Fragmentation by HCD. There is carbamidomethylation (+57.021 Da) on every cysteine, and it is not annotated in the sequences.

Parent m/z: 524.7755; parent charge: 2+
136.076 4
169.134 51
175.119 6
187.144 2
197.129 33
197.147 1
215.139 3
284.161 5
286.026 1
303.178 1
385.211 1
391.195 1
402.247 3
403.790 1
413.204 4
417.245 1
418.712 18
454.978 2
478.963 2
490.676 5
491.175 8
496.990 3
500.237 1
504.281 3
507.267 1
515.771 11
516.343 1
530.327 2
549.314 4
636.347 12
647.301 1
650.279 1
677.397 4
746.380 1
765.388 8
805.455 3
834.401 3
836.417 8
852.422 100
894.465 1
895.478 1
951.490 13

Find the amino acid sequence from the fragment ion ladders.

The neutral mass of the precursor (m/z 524.7755, 2+) is 1047.536 Da.

Start at 19.018 (water plus a proton) and follow the y series from the C-terminus:
y1 175.119: +156.101 = R
y2 303.178: +128.059 = Q
y3 402.247: +99.069 = V
y4 549.314: +147.067 = F
y5 636.347: +87.033 = S
y6 765.388: +129.041 = E
y7 852.422: +87.034 = S
y8 951.490: +99.068 = V
Gap from the last y ion to MH+: 97.05 = P

b series, read from the N-terminus, beginning at a proton (1.007):
b2 197.129: +196.122 = a gap that fits P + V (order open)
b3 284.161: +87.032 = S
b4 413.204: +129.043 = E
b5 500.237: +87.033 = S
b6 647.301: +147.064 = F
b7 746.380: +99.079 = V
(MH+ - H2O) less the final b ion: 284.15 = a gap that fits Q + R (order open)

The match is PVSESFVQR (calculated mass 1047.535 Da).

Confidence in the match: almost certain
Fragment matches: 169.13 (a2); 175.12 (y1); 197.13 (b2); 284.16 (b3); 303.18 (y2); 385.21 (a4); 402.25 (y3); 413.20 (b4); 500.24 (b5); 515.77 (precursor-H2O++); 549.31 (y4); 636.35 (y5); 647.30 (b6); 746.38 (b7); 765.39 (y6); 852.42 (y7); 951.49 (y8)